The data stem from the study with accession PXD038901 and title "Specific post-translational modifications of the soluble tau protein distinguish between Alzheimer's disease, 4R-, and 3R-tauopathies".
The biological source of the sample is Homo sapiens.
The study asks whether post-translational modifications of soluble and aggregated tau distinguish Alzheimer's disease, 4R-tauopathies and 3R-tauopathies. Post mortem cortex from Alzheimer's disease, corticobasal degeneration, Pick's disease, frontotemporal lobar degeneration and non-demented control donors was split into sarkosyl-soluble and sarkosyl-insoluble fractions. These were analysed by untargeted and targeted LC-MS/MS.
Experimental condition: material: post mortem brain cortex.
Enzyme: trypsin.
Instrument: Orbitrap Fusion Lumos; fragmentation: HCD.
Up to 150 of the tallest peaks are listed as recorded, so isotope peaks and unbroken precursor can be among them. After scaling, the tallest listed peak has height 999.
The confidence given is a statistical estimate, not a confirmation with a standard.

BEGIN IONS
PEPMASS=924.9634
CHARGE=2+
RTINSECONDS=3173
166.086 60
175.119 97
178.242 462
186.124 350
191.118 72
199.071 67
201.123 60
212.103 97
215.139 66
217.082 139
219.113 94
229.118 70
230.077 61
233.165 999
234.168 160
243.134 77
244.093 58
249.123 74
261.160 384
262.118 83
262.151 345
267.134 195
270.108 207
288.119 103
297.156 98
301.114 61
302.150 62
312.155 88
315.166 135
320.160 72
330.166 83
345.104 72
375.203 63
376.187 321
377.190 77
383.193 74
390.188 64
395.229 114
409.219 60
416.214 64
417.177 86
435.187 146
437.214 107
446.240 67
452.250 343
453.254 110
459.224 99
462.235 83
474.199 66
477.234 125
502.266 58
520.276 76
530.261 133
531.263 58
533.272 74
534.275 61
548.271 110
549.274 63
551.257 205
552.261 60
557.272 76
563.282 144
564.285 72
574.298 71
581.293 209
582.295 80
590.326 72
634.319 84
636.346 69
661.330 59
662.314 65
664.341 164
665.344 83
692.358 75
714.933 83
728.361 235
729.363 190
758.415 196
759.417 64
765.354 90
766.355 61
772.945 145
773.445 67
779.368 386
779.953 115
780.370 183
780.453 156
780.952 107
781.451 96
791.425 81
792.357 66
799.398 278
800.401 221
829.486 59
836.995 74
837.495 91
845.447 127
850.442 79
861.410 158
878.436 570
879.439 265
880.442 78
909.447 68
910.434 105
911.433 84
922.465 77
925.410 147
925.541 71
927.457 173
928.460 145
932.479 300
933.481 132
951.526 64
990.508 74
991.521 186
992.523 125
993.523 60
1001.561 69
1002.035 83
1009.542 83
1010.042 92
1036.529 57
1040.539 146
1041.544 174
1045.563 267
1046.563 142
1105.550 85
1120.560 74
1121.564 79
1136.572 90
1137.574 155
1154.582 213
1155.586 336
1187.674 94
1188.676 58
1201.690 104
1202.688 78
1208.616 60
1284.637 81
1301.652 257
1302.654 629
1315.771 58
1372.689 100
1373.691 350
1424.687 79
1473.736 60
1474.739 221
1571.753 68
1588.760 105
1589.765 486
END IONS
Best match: FLDTAFNLQAFEGKTF
Certainty: very strong
Other possibilities: none in contention
Modified residues: none | Formula: C88H125N19O25 | Calculated mass: 1847.9094 Da | Precursor error: +1.5 ppm | Intensity explained: 40% | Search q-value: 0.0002 | Protein match: 2-oxoglutarate dehydrogenase-like, mitochondrial (OGDHL, Q9ULD0) | Residues: 995-1010 | Species: Homo sapiens | Precursor neutral mass: 1847.912 Da | Residues whose order the peaks leave open: F1-L2
Peak labels: 166.086 is y1, 233.165 is a2, 234.168 is a2+i, 249.123 is y2-18, 261.160 is b2, 267.134 is y2, 270.108 is int(DTA-18), 288.119 is int(DTA), 297.156 is int(EGK-18), 302.150 is int(TAF-18), 312.155 is int(LDT-18), 315.166 is int(EGK), 320.160 is int(TAF), 330.166 is int(LDT), 375.203 is int(FNL), 376.187 is b3, 377.190 is b3+i, 395.229 is y3, 416.214 is int(EGKT), 435.187 is int(DTAF), 446.240 is int(AFNL), 452.250 is y4, 453.254 is y4+i, 459.224 is b4-18, 462.235 is int(FEGK), 477.234 is b4, 520.276 is a5, 530.261 is b5-18, 531.263 is b5-18+i, 548.271 is b5, 549.274 is b5+i, 563.282 is y5-18, 564.285 is y5-18+i, 581.293 is y5, 582.295 is y5+i, 728.361 is y6, 729.363 is y6+i, 792.357 is b7-17, 799.398 is y7, 800.401 is y7+i, 909.447 is y8-18, 910.434 is y8-17, 911.433 is y8-17+i, 922.465 is b8, 927.457 is y8, 928.460 is y8+i, 1040.539 is y9, 1041.544 is y9+i, 1121.564 is b10, 1136.572 is y10-18, 1154.582 is y10, 1284.637 is y11-17, 1301.652 is y11, 1372.689 is y12, 1473.736 is y13, 1588.760 is y14